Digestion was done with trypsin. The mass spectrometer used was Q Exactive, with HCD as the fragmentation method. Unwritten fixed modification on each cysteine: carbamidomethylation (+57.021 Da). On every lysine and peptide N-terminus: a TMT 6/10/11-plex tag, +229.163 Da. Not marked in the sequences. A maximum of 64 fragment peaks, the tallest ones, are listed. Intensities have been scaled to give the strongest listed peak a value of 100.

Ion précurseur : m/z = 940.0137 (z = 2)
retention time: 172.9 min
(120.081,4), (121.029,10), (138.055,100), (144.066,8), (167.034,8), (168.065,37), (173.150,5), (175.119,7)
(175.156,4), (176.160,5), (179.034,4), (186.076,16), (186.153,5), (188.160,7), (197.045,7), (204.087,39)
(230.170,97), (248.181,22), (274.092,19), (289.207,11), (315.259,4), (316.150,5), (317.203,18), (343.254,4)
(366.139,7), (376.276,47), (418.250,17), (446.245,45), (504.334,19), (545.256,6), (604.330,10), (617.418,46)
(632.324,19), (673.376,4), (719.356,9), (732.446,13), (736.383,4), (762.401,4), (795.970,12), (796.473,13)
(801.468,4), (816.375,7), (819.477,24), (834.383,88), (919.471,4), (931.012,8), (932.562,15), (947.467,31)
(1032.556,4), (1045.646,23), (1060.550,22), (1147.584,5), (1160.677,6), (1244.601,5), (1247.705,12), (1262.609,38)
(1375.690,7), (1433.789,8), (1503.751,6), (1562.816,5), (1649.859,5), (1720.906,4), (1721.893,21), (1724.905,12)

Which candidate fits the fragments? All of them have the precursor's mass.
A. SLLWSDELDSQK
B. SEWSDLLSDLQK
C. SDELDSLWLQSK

(B)
A count of matched b and y ions gives 8 for A, 22 for B and 4 for C.

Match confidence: secure, 99%
Fragment ions: y(1) +K 376.276 | y(2) +Q 504.334 | y(3) +L 617.418 | y(4) +D 732.446 | y(5) +S 819.477 | y(6) +L 932.562 | y(7) +L 1045.646 | y(8) +D 1160.677 | y(9) +S 1247.705 | y(10) +W 1433.789 | y(11) +E 1562.816 | b(1) +S 317.203 | b(2) +E 446.245 | b(3) +W 632.324 | b(4) +S 719.356 | b(5) +D 834.383 | b(6) +L 947.467 | b(7) +L 1060.550 | b(8) +S 1147.584 | b(9) +D 1262.609 | b(10) +L 1375.690 | b(11) +Q 1503.751 | y(5)-H2O 801.468 | b(5)-H2O 816.375 | b(9)-H2O 1244.601 | a(1) 289.207 | a(2) 418.250 | a(3) 604.330 | a(6) 919.471 | a(7) 1032.556 | precursor-H2O++ 931.012 | int(SDL) 316.150 | whole tag 230.170